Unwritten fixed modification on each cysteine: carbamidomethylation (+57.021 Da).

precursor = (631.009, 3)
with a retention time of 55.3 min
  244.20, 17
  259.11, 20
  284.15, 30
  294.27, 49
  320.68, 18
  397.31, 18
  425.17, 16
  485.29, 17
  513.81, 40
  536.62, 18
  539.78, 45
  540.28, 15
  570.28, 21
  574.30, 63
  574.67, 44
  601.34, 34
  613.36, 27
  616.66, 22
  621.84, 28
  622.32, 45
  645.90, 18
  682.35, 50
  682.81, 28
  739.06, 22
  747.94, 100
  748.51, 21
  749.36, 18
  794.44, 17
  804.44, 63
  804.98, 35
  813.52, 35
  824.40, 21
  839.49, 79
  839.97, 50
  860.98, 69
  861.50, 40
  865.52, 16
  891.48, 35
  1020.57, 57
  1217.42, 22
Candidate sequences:
1) AVILMSHLGRPDGTAQPK (prob. 0.99)
Modifications: none; Theoretical neutral mass: 1890.0146 Da; Intensity explained: 52%; Source protein: Phosphoglycerate kinase (AB1Y20_015805, A0AB34K1V0); Location: 60-77; Taxon: Prymnesium parvum; Order taken from the database: A1-V2, S6-H7, P11-D12, G13-Q16, P17-K18
Fragment annotation: 747.94 y14++ | 860.98 y16++ | 804.44 y15++ | 574.30 y16+++ | 682.35 y13++ | 539.78 b10++ | 513.81 y10++ | 813.52 y8 | 601.34 y6 | 284.15 b3 | 739.06 y14-H2O++ | 570.28 y11++ | 824.40 b16++ | 645.90 b12++ | 397.31 b4 | 536.62 y15+++ | 485.29 y9++ | 244.20 y2 | 865.52 b8 | 425.17 y4-H2O or b12-H2O+++

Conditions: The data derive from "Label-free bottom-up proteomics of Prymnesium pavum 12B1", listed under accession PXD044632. The specimen is from Prymnesium parvum. Recorded for this sample: strain: 12B1; material: lyophilized cell pellet; extract: tryptic peptides (urea/SDS lysate). The protein sample was treated with trypsin for digestion. Note that the data were acquired on Orbitrap Fusion with CID fragmentation. Fragment tolerance: 0.5 m/z.